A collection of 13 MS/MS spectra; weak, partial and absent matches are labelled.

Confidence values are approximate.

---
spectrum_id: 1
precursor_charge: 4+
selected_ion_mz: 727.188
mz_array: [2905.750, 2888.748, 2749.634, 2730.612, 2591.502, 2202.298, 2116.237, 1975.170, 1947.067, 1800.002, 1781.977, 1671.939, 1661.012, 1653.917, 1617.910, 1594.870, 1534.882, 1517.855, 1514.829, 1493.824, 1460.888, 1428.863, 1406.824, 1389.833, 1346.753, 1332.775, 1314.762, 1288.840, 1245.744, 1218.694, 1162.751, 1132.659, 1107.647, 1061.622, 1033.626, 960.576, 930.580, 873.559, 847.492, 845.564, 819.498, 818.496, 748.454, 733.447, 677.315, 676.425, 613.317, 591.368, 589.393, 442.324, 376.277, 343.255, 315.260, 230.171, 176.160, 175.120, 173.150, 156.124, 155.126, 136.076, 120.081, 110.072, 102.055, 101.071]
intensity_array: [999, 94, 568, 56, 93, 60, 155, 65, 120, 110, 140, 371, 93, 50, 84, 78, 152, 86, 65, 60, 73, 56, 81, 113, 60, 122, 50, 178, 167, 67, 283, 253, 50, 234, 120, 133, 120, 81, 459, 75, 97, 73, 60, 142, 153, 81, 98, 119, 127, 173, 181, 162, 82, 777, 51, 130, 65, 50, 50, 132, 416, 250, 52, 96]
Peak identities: 376.277 -> y1 +K(+229.16), 591.368 -> y3 +SQ, 818.496 -> y5 +NL, 1288.840 -> y7 +K(+229.16)I, 1460.888 -> y9 +GD, 1661.012 -> y11 +SL, 873.559 -> b4, 930.580 -> b5 +G, 1061.622 -> b6 +M, 1132.659 -> b7 +A, 1245.744 -> b8 +L, 1332.775 -> b9 +S, 1617.910 -> b12 +LGD, 1975.170 -> b13 +K(+229.16), 2202.298 -> b15 +IN, 1314.762 -> b9-H2O, 845.564 -> a4, 1033.626 -> a6, 2905.750 -> precursor, 101.071 -> Imm-Q, 230.171 -> whole tag
Shortlist:
1. (+229.16)-AK(+229.16)SQGMALSLGDK(+229.16)INLSQK(+229.16) | very high, 99%
Mods: a TMT 6/10/11-plex tag on the N-terminus, a TMT 6/10/11-plex tag on K2, a TMT 6/10/11-plex tag on K13 and a TMT 6/10/11-plex tag on K19 | Protein match: Coatomer subunit beta (COPB1, P53618) | Precursor neutral mass: 2904.723 Da

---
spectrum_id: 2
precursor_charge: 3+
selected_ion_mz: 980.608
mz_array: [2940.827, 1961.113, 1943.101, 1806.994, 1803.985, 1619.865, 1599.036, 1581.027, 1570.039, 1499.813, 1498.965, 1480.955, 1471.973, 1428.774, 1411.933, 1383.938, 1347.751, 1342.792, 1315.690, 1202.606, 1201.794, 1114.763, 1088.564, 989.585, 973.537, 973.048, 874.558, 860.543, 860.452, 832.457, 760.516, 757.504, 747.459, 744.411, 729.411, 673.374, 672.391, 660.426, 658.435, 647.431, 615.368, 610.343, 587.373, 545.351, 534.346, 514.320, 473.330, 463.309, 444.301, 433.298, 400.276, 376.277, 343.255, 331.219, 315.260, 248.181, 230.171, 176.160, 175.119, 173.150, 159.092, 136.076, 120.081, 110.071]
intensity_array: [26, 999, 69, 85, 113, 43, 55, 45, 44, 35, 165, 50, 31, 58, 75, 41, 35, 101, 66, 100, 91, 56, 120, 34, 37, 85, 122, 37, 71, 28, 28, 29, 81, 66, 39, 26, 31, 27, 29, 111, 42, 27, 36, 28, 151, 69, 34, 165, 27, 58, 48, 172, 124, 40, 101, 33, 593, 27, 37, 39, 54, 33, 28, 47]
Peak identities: 376.277 -> y1 +K(+229.16), 433.298 -> y2 +G, 660.426 -> y4 +NL, 747.459 -> y5 +S, 860.543 -> y6 +I, 1342.792 -> y12, 331.219 -> b1 +(+229.16)-T, 444.301 -> b2 +I, 545.351 -> b3 +T, 658.435 -> b4 +L, 757.504 -> b5 +V, 1114.763 -> b6 +K(+229.16), 1201.794 -> b7 +S, 1411.933 -> b9 +PI, 1498.965 -> b10 +S, 514.320 -> y8-NH3++, 1480.955 -> b10-H2O, 1383.938 -> a9, 230.171 -> whole tag
Shortlist:
1. (+229.16)-TITLVK(+229.16)SPISVPGGSALISNLGK(+229.16) | very high, 99%
Mods: a TMT 6/10/11-plex tag on the N-terminus, a TMT 6/10/11-plex tag on K6 and a TMT 6/10/11-plex tag on K23 | Protein match: Host cell factor 1 (HCFC1, P51610) | Precursor neutral mass: 2938.802 Da

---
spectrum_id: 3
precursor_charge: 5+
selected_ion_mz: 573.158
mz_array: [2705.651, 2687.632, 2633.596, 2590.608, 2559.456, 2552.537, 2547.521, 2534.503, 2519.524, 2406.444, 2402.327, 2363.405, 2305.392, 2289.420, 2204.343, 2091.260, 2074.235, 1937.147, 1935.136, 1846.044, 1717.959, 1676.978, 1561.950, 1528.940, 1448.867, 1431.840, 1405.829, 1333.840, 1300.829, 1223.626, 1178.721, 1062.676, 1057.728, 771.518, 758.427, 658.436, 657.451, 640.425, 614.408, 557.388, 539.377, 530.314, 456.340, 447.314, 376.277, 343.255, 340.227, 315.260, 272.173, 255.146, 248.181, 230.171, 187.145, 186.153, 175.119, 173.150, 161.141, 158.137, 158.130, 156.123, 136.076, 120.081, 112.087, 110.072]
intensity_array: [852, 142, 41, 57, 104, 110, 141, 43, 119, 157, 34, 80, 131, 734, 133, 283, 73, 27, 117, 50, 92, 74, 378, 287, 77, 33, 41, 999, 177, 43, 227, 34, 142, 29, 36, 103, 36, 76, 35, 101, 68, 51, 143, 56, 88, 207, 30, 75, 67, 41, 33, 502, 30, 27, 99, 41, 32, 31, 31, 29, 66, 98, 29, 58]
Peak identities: 175.119 -> y1 +R, 272.173 -> y2 +P, 1057.728 -> y5 +K(+229.16)AK(+229.16), 1333.840 -> y7 +FE, 1448.867 -> y8 +D, 1561.950 -> y9 +L, 1676.978 -> y10 +D, 2091.260 -> y12 +GK(+229.16), 2204.343 -> y13 +I, 2305.392 -> y14 +T, 2406.444 -> y15 +T, 2519.524 -> y16 +L, 343.255 -> b1 +(+229.16)-L, 456.340 -> b2 +L, 557.388 -> b3 +T, 658.436 -> b4 +T, 771.518 -> b5 +I, 1300.829 -> b8 +GK(+229.16)D, 1528.940 -> b10 +LD, 2590.608 -> b15, 255.146 -> y2-NH3, 1431.840 -> y8-NH3, 2074.235 -> y12-NH3, 539.377 -> b3-H2O, 640.425 -> b4-H2O, 315.260 -> a1, 530.314 -> int GK(+229.16)D, 112.087 -> Imm-R-NH3, 120.081 -> Imm-F, 230.171 -> whole tag
Shortlist:
1. (+229.16)-LLTTIGK(+229.16)DLDFEK(+229.16)AK(+229.16)PR | very high, 99%
Mods: a TMT 6/10/11-plex tag on the N-terminus, a TMT 6/10/11-plex tag on K7, a TMT 6/10/11-plex tag on K13 and a TMT 6/10/11-plex tag on K15 | Precursor neutral mass: 2860.754 Da

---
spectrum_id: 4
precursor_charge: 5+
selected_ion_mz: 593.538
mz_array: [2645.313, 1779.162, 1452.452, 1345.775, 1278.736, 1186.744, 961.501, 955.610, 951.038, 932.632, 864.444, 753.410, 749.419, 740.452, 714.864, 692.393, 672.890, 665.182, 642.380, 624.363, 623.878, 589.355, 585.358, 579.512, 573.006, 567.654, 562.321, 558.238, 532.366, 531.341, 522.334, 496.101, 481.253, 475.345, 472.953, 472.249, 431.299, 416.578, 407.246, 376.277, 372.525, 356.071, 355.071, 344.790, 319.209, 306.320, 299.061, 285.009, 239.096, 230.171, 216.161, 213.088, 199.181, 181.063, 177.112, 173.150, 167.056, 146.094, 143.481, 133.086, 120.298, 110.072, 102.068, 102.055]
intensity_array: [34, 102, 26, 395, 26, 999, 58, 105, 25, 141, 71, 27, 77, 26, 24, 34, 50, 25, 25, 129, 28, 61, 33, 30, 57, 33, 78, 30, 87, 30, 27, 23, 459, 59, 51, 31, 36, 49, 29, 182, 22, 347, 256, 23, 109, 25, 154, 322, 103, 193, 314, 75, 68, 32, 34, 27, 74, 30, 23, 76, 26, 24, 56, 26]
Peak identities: 376.277 -> y1 +K(+229.16), 431.299 -> y3++ +QK(+229.16), 932.632 -> y4 +A, 531.341 -> y5++ +E, 955.610 -> b4, 319.209 -> b4+++, 624.363 -> b6++ +YE, 416.578 -> b6+++, 672.890 -> b7++ +P, 522.334 -> y5-H2O++, 102.055 -> Imm-E, 230.171 -> whole tag
Shortlist:
1. (+229.16)-RK(+229.16)PDYEPVENTDEAQK(+229.16)K(+229.16) | high, 90%
Mods: a TMT 6/10/11-plex tag on the N-terminus, a TMT 6/10/11-plex tag on K2, a TMT 6/10/11-plex tag on K16 and a TMT 6/10/11-plex tag on K17 | Protein match: ADP-ribosylation factor GTPase-activating protein 3 (ARFGAP3, Q9NP61) | Precursor neutral mass: 2962.654 Da

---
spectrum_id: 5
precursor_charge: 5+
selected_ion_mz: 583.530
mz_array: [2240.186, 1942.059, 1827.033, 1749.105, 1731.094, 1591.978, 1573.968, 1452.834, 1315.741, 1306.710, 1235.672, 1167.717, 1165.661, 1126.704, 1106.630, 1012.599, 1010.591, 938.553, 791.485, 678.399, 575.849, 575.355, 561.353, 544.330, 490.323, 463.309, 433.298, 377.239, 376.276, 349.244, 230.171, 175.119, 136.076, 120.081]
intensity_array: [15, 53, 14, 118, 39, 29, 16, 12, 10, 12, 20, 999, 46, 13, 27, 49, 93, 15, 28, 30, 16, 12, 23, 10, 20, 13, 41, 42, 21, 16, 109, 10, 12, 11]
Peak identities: 376.276 -> y1 +K(+229.16), 433.298 -> y2 +G, 561.353 -> y3 +Q, 1106.630 -> b6, 1235.672 -> b7 +E, 1306.710 -> b8 +A, 1827.033 -> b10 +YK(+229.16), 1942.059 -> b11 +D, 2240.186 -> b14 +PSN, 544.330 -> y3-NH3, 136.076 -> Imm-Y, 230.171 -> whole tag
Shortlist:
1. (+229.16)-MK(+229.16)TATDEAYK(+229.16)DPSNLQGK(+229.16) | high, 90%
Mods: a TMT 6/10/11-plex tag on the N-terminus, a TMT 6/10/11-plex tag on K2, a TMT 6/10/11-plex tag on K10 and a TMT 6/10/11-plex tag on K18 | Protein match: Spectrin alpha chain, non-erythrocytic 1 (SPTAN1, Q13813) | Precursor neutral mass: 2912.614 Da

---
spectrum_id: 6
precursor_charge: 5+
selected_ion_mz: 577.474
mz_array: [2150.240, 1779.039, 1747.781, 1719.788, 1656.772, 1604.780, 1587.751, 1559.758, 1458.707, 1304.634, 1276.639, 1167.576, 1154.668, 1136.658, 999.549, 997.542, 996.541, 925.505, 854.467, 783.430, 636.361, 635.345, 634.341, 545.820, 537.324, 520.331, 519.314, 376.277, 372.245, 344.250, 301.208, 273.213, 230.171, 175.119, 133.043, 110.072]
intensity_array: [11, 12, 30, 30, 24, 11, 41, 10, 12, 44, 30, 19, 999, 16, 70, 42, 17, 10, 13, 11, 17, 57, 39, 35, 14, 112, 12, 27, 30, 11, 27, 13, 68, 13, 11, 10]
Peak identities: 376.277 -> y1 +K(+229.16), 1167.576 -> b5, 1304.634 -> b6 +H, 1458.707 -> b8 +PG, 1587.751 -> b9 +E, 1747.781 -> b10 +C(+57.02), 1276.639 -> a6, 1559.758 -> a9, 1719.788 -> a10, 110.072 -> Imm-H, 133.043 -> Imm-C(cam), 230.171 -> whole tag
Shortlist:
1. (+229.16)-C(+57.02)K(+229.16)EMC(+57.02)HPGEC(+57.02)PFNC(+57.02)NQK(+229.16) | high, 90%
Mods: a TMT 6/10/11-plex tag on the N-terminus, carbamidomethylation on C1, a TMT 6/10/11-plex tag on K2, carbamidomethylation on C5, carbamidomethylation on C10, carbamidomethylation on C14 and a TMT 6/10/11-plex tag on K17 | Protein match: NF-X1-type zinc finger protein NFXL1 (NFXL1, Q6ZNB6) | Precursor neutral mass: 2882.334 Da

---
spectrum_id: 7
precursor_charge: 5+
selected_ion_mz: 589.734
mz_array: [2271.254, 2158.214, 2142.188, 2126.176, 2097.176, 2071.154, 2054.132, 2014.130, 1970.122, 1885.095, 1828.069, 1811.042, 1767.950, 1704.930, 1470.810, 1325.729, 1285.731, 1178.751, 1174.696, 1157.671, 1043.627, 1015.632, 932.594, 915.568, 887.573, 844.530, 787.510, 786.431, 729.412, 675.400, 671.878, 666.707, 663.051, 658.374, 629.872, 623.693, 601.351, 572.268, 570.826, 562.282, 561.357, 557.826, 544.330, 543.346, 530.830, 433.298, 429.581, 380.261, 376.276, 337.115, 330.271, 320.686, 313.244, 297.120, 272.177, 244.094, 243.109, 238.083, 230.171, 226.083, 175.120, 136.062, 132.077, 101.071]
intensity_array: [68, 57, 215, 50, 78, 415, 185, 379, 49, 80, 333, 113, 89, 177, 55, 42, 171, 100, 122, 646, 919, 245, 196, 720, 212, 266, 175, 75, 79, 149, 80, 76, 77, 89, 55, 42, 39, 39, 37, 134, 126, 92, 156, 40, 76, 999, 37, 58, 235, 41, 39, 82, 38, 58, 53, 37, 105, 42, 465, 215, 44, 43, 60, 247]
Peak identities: 376.276 -> y1 +K(+229.16), 433.298 -> y2 +G, 561.357 -> y3 +Q, 675.400 -> y4 +N, 787.510 -> b3 +(+229.16)-K(+229.16)AE, 844.530 -> b4 +G, 915.568 -> b5 +A, 1043.627 -> b6 +Q, 1157.671 -> b7 +N, 1285.731 -> b8 +Q, 671.878 -> b9++ +G, 1470.810 -> b10 +Q, 1828.069 -> b11 +K(+229.16), 1885.095 -> b12 +G, 2014.130 -> b13 +E, 2071.154 -> b14 +G, 2142.188 -> b15 +A, 543.346 -> y3-H2O, 544.330 -> y3-NH3, 658.374 -> y4-NH3, 786.431 -> y5-NH3, 729.412 -> y10-NH3++, 570.826 -> b7-NH3++, 1325.729 -> b9-NH3, 1811.042 -> b11-NH3, 2054.132 -> b14-NH3, 887.573 -> a5, 1015.632 -> a6, 226.083 -> int GEG-H2O, 243.109 -> int QN, 244.094 -> int GEG, 601.351 -> int K(+229.16)GEG, 101.071 -> Imm-Q, 230.171 -> whole tag
Shortlist:
1. (+229.16)-K(+229.16)AEGAQNQGQK(+229.16)GEGAQNQGK(+229.16) | very high, 99%
Mods: a TMT 6/10/11-plex tag on the N-terminus, a TMT 6/10/11-plex tag on K1, a TMT 6/10/11-plex tag on K11 and a TMT 6/10/11-plex tag on K20 | Protein match: Ribosome-binding protein 1 (RRBP1, Q9P2E9) | Precursor neutral mass: 2943.634 Da

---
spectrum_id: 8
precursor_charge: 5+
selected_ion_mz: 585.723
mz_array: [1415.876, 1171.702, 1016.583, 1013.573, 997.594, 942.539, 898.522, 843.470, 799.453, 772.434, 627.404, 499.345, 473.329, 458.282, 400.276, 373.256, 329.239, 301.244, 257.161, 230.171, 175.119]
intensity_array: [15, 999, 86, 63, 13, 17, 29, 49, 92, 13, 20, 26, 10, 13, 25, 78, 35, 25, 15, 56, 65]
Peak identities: 230.171 -> whole tag
Shortlist:
1. (+229.16)-QDGPMPK(+229.16)PHSVSLNDTETRK(+229.16) | low, 60%
2. something else | low, 40%
Precursor neutral mass: 2923.579 Da

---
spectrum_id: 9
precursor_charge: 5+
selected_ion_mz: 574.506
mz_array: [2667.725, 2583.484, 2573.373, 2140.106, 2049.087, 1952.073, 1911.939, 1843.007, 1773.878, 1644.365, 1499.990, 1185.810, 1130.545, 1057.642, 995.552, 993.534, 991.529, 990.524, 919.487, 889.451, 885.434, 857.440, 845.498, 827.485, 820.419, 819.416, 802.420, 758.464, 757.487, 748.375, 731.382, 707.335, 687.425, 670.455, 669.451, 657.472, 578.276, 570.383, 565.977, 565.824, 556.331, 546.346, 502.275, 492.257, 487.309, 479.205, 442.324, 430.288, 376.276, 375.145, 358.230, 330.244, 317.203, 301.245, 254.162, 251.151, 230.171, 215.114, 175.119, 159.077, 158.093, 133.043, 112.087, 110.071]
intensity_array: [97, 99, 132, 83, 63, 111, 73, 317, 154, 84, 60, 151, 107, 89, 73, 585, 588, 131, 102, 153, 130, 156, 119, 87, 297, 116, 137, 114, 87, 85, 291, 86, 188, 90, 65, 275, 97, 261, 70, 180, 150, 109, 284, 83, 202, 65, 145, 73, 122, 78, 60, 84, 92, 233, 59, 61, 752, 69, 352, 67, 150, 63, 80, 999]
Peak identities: 175.119 -> y1 +R, 502.275 -> y5, 731.382 -> y8 +SAA, 802.420 -> y9 +A, 889.451 -> y10 +S, 1773.878 -> y19, 317.203 -> b1 +(+229.16)-S, 430.288 -> b2 +L, 487.309 -> b3 +G, 687.425 -> b5 +SL, 758.464 -> b6 +A, 845.498 -> b7 +S, 1843.007 -> b17, 158.093 -> y1-NH3, 556.331 -> b4-H2O, 827.485 -> b7-H2O, 2049.087 -> b19-H2O, 110.071 -> Imm-H, 112.087 -> Imm-R-NH3, 230.171 -> whole tag
Shortlist:
1. (+229.16)-SLGSLASLHPRPGEGPGHSASAAGAQAR | high, 90%
Mods: a TMT 6/10/11-plex tag on the N-terminus | Protein match: Zinc finger protein 219 (ZNF219, Q9P2Y4) | Precursor neutral mass: 2867.494 Da

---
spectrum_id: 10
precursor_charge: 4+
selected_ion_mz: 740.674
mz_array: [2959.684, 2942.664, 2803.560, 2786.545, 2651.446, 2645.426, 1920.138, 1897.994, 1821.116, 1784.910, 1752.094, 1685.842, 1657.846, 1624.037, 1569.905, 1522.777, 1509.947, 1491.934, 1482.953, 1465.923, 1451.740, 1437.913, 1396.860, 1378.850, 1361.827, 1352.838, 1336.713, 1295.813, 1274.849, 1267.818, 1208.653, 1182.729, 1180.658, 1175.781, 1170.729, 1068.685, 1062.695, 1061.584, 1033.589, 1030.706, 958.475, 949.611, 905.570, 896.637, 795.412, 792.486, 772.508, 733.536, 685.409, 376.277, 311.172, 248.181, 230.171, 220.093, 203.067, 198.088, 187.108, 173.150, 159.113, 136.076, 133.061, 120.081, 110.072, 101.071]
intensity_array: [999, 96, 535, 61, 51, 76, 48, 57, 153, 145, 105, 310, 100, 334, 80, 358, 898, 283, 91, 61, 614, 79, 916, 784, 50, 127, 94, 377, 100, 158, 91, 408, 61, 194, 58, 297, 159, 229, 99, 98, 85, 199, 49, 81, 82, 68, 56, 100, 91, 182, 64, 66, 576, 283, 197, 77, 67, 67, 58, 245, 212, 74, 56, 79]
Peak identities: 376.277 -> y1 +K(+229.16), 733.536 -> y2 +K(+229.16), 949.611 -> y4 +SE, 1062.695 -> y5 +L, 1175.781 -> y6 +L, 1274.849 -> y7 +V, 1437.913 -> y8 +Y, 772.508 -> b3 +(+229.16)-GQK(+229.16), 1061.584 -> b5 +C(+57.02)E, 1208.653 -> b6 +F, 1336.713 -> b7 +Q, 1451.740 -> b8 +D, 1522.777 -> b9 +A, 1685.842 -> b10 +Y, 1784.910 -> b11 +V, 1897.994 -> b12 +L, 1491.934 -> y9-NH3, 1033.589 -> a5, 1180.658 -> a6, 1657.846 -> a10, 2959.684 -> precursor, 101.071 -> Imm-Q, 120.081 -> Imm-F, 136.076 -> Imm-Y, 230.171 -> whole tag
Shortlist:
1. (+229.16)-GQK(+229.16)C(+57.02)EFQDAYVLLSEK(+229.16)K(+229.16) | very high, 99%
Mods: a TMT 6/10/11-plex tag on the N-terminus, a TMT 6/10/11-plex tag on K3, carbamidomethylation on C4, a TMT 6/10/11-plex tag on K16 and a TMT 6/10/11-plex tag on K17 | Protein match: 60 kDa heat shock protein, mitochondrial (HSPD1, P10809) | Precursor neutral mass: 2958.667 Da

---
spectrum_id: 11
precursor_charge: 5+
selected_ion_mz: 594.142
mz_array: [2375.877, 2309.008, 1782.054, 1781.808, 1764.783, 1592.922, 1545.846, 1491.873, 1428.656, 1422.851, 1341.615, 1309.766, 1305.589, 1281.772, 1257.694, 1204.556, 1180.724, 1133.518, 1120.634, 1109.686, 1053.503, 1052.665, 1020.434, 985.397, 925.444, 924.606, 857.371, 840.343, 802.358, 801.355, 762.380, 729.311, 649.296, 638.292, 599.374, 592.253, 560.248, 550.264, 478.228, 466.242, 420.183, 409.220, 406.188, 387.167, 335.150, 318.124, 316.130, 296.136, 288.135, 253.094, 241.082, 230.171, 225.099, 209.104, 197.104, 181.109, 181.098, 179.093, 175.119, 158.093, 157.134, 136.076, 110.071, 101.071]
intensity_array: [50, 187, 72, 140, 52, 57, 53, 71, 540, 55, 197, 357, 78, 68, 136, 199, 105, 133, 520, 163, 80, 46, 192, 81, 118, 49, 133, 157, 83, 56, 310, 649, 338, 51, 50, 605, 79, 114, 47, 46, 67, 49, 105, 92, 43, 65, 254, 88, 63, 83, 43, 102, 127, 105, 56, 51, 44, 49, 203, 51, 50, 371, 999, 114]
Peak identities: 175.119 -> y1 +R, 1120.634 -> y7, 1257.694 -> y8 +H, 924.606 -> b4, 1052.665 -> b6 +GA, 1109.686 -> b7 +G, 1180.724 -> b8 +A, 1309.766 -> b9 +E, 1422.851 -> b10 +I, 158.093 -> y1-NH3, 1491.873 -> b11-H2O, 1592.922 -> b12-H2O, 1281.772 -> a9, 101.071 -> Imm-Q, 110.071 -> Imm-H, 136.076 -> Imm-Y, 230.171 -> whole tag
Shortlist:
1. (+229.16)-TVK(+229.16)HGAGAEISTVHPEQYAK(+229.16)R | high, 90%
Mods: a TMT 6/10/11-plex tag on the N-terminus, a TMT 6/10/11-plex tag on K3 and a TMT 6/10/11-plex tag on K20 | Protein match: Phosphatidylinositol 5-phosphate 4-kinase type-2 gamma (PIP4K2C, Q8TBX8) | Precursor neutral mass: 2965.674 Da

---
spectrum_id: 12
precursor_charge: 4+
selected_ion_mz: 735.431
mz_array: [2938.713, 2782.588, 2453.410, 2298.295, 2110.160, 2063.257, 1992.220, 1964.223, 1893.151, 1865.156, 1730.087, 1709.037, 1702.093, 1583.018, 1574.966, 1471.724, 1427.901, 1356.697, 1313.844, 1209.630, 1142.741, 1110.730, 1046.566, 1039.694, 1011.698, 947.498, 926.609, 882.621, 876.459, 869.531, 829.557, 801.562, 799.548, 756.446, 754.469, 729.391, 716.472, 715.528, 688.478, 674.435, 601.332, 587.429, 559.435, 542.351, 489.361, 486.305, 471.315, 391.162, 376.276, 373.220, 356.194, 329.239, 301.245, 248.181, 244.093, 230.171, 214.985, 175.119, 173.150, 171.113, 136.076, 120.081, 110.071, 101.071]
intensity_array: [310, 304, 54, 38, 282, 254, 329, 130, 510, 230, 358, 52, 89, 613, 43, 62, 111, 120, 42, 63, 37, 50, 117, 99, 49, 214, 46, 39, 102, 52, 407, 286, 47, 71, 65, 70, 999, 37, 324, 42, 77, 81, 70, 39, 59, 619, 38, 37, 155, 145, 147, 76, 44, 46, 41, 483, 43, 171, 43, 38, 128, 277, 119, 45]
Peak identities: 175.119 -> y1 +R, 373.220 -> y3 +PT, 486.305 -> y4 +L, 601.332 -> y5 +D, 729.391 -> y6 +Q, 876.459 -> y7 +F, 947.498 -> y8 +A, 1046.566 -> y9 +V, 1209.630 -> y10 +Y, 1356.697 -> y11 +F, 1471.724 -> y12 +D, 2110.160 -> y16, 587.429 -> b1 +(+229.16)-K(+229.16), 716.472 -> b2 +E, 829.557 -> b3 +I, 926.609 -> b4 +P, 1039.694 -> b5 +L, 1110.730 -> b6 +A, 1583.018 -> b8 +K(+229.16)D, 1730.087 -> b9 +F, 1893.151 -> b10 +Y, 1992.220 -> b11 +V, 2063.257 -> b12 +A, 2453.410 -> b15 +FQD, 356.194 -> y3-NH3, 559.435 -> a1, 688.478 -> a2, 801.562 -> a3, 1011.698 -> a5, 1702.093 -> a9, 1865.156 -> a10, 1964.223 -> a11, 2938.713 -> precursor, 171.113 -> int VA, 244.093 -> int QD, 391.162 -> int FQD, 754.469 -> int PLAK(+229.16)D, 101.071 -> Imm-Q, 120.081 -> Imm-F, 136.076 -> Imm-Y, 230.171 -> whole tag
Shortlist:
1. (+229.16)-K(+229.16)EIPLAK(+229.16)DFYVAFQDLPTR | very high, 99%
Mods: a TMT 6/10/11-plex tag on the N-terminus, a TMT 6/10/11-plex tag on K1 and a TMT 6/10/11-plex tag on K7 | Protein match: DNA replication licensing factor MCM6 (MCM6, Q14566) | Precursor neutral mass: 2937.695 Da

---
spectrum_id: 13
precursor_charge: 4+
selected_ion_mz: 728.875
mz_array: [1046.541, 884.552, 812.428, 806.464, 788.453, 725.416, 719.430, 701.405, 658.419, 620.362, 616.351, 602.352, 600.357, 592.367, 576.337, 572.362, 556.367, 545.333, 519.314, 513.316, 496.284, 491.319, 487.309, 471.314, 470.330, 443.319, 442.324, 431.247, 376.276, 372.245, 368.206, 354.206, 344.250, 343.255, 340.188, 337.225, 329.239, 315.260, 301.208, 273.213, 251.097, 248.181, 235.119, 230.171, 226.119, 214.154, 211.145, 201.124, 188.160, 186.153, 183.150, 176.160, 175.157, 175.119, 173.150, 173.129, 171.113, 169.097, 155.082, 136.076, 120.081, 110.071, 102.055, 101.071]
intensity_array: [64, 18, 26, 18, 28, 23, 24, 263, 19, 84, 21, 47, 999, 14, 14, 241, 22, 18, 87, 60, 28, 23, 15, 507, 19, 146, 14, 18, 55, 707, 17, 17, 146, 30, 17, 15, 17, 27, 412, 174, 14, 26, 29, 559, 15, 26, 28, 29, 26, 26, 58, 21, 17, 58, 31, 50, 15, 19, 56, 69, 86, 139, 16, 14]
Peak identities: 175.119 -> y1 +R, 513.316 -> y4 +PQL, 301.208 -> b1 +(+229.16)-A, 372.245 -> b2 +A, 519.314 -> b3 +F, 620.362 -> b4 +T, 719.430 -> b5 +V, 806.464 -> b6 +S, 496.284 -> y4-NH3, 812.428 -> y7-CH4SO, 1046.541 -> y9-CH4SO, 602.352 -> b4-H2O, 788.453 -> b6-H2O, 273.213 -> a1, 344.250 -> a2, 491.319 -> a3, 592.367 -> a4, 155.082 -> int PG, 173.129 -> int TV-CO, 183.150 -> int PL-CO, 201.124 -> int TV, 211.145 -> int PL, 226.119 -> int PQ, 235.119 -> int PH, 340.188 -> int PLE, 101.071 -> Imm-Q, 102.055 -> Imm-E, 110.071 -> Imm-H, 120.081 -> Imm-F, 230.171 -> whole tag
Shortlist:
1. (+229.16)-AAFTVSLDPGPLEQFPHSM(+15.99)EPQLR | high, 90%
Mods: a TMT 6/10/11-plex tag on the N-terminus and oxidation on M19 | Protein match: mRNA turnover protein 4 homolog (MRTO4, Q9UKD2) | Precursor neutral mass: 2911.471 Da

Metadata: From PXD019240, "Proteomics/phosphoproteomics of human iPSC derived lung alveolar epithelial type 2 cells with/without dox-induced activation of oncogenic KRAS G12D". organism=Homo sapiens. Proteolysis was carried out with trypsin. Acquisition instrument: Q Exactive HF-X. Note that fragments of known charge are reported as if singly charged.